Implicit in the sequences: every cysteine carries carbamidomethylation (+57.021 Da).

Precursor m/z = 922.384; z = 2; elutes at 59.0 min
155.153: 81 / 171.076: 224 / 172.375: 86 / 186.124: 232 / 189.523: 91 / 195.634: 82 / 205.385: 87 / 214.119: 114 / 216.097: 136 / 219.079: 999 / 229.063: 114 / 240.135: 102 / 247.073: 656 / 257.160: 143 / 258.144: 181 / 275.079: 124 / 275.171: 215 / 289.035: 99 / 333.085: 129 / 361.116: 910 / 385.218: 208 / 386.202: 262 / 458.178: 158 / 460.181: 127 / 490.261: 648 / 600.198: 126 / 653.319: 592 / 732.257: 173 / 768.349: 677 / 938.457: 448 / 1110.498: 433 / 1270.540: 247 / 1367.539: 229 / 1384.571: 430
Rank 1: DMNVNCGDGIDYSQQK, confident, 99%
Modified residues: only the fixed ones
Monoisotopic mass: 1842.7513 Da
Backbone bonds with an ion: 10 of 15
Source protein: Parkin coregulated gene protein homolog (g.27822, A0A1B6G4I2)
Fragment matches:
* 186.124 = int(NV-28)
* 214.119 = int(NV)
* 216.097 = int(SQ)
* 219.079 = a2
* 229.063 = b2-18
* 247.073 = b2
* 257.160 = y2-18
* 258.144 = y2-17
* 275.079 = int(NC)
* 275.171 = y2
* 333.085 = int(CGD)
* 361.116 = b3
* 385.218 = y3-18
* 386.202 = y3-17
* 460.181 = b4
* 490.261 = y4
* 653.319 = y5
* 768.349 = y6
* 938.457 = y8
* 1110.498 = y10
* 1270.540 = y11
* 1367.539 = y12-17
* 1384.571 = y12

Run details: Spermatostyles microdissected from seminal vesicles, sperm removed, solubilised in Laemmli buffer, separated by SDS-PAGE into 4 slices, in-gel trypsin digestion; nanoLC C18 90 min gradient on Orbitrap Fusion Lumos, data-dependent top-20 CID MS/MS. Sample conditions: organism: Cuerna striata; material: spermatostyles (pooled from several males); extract: SDS-PAGE gel slice, in-gel tryptic digest; fraction: gel slice 3. Protease for the digest: trypsin. Recorded on Orbitrap Fusion Lumos.